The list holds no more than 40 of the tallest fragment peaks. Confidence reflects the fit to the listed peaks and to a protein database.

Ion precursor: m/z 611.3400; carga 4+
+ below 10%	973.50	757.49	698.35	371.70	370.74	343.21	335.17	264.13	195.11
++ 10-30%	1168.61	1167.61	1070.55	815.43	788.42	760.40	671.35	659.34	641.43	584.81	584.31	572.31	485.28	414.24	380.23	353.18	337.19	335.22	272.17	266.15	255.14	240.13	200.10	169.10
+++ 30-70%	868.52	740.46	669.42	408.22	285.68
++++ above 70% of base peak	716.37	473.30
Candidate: [TMTpro]-PAPVAQPPAAAPPSAVGSSAAAPR
Confidence: 0.99
Next best: none
Modifications: a TMTpro tag on the N-terminus | Molecular formula: C102[13C]7H177N29[15N]2O32 | Share of listed intensity explained: 83% | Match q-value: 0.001 | Neutral mass: 2441.331 Da | Order not fixed by the main ion series: P1-A2, P3-V4, P7-A11, S14-A15, P23-R24
Fragment matches:
* 169.10 = internal AP
* 195.11 = internal PP
* 200.10 = internal AQ
* 240.13 = internal PAA
* 255.14 = y2-NH3
* 266.15 = internal PPA
* 272.17 = y2
* 337.19 = internal PPAA
* 343.21 = y3
* 353.18 = internal APPS
* 408.22 = y9^2
* 414.24 = y4
* 473.30 = b2
* 485.28 = y5
* 572.31 = y6
* 584.31 = y13^2
* 584.81 = y13^2 isotope
* 641.43 = a4
* 659.34 = y7
* 669.42 = b4
* 698.35 = y8-H2O
* 716.37 = y8
* 740.46 = b5
* 815.43 = y9
* 868.52 = b6
* 973.50 = y11
* 1070.55 = y12
* 1167.61 = y13
* 1168.61 = y13 isotope

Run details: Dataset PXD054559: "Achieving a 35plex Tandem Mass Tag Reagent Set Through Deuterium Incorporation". The sample derives from Homo sapiens. The sample: material: cells. Protein cleavage by trypsin. Peptide fragmentation: HCD.